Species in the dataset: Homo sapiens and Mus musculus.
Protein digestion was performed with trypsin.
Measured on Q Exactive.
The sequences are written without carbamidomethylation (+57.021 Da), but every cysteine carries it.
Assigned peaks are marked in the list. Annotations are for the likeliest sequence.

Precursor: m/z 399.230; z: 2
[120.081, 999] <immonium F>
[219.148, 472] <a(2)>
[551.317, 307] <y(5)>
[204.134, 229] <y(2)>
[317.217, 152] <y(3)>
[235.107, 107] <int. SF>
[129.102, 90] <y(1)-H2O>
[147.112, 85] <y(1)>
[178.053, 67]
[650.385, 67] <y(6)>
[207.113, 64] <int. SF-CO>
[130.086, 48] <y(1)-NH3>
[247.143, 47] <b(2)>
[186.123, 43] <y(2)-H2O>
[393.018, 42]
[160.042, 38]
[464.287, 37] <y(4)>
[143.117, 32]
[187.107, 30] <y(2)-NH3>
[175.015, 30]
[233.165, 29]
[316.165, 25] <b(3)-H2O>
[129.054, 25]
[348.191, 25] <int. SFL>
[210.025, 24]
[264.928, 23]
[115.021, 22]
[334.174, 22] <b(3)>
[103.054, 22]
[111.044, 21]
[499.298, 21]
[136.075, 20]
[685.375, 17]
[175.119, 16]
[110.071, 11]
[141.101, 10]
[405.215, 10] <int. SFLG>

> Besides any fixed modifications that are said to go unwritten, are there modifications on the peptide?
No, none to report.

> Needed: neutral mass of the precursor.
796.445 Da, found by subtracting 1.00728 from the m/z and multiplying the difference by 2.

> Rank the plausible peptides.
FVSFLGK
Reliability: 0.99